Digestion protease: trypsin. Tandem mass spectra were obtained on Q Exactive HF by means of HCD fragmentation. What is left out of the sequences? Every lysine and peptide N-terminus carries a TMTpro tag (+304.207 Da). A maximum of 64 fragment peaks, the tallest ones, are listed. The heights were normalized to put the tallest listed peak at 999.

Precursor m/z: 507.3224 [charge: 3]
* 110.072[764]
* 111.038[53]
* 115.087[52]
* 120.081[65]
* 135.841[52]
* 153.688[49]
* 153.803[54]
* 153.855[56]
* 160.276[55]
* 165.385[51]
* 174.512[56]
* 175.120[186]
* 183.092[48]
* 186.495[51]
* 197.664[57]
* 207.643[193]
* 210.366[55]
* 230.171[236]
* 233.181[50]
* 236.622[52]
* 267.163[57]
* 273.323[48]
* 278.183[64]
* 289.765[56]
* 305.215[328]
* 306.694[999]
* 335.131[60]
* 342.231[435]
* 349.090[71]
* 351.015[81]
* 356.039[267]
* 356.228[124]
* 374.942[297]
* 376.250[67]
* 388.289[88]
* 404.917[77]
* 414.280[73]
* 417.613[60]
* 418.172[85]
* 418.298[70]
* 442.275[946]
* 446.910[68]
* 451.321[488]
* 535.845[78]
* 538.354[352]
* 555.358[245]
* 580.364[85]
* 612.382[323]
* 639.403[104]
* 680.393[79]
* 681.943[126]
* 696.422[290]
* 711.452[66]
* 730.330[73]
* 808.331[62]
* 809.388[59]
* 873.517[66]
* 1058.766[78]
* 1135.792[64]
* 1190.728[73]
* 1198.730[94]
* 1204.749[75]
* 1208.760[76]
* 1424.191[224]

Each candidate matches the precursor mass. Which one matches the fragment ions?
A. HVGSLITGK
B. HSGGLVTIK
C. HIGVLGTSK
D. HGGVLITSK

C, that is, HIGVLGTSK.

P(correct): 99%
Assigned peaks:
| m/z | ion |
|---|---|
| 110.072 | H immonium |
| 278.183 | b2++ |
| 305.215 | whole tag |
| 306.694 | b3++ |
| 356.228 | b4++ |
| 414.280 | a1 |
| 442.275 | b1 |
| 451.321 | y1 |
| 538.354 | y2 |
| 555.358 | b2 |
| 612.382 | b3 |
| 639.403 | y3 |
| 696.422 | y4 |
| 711.452 | b4 |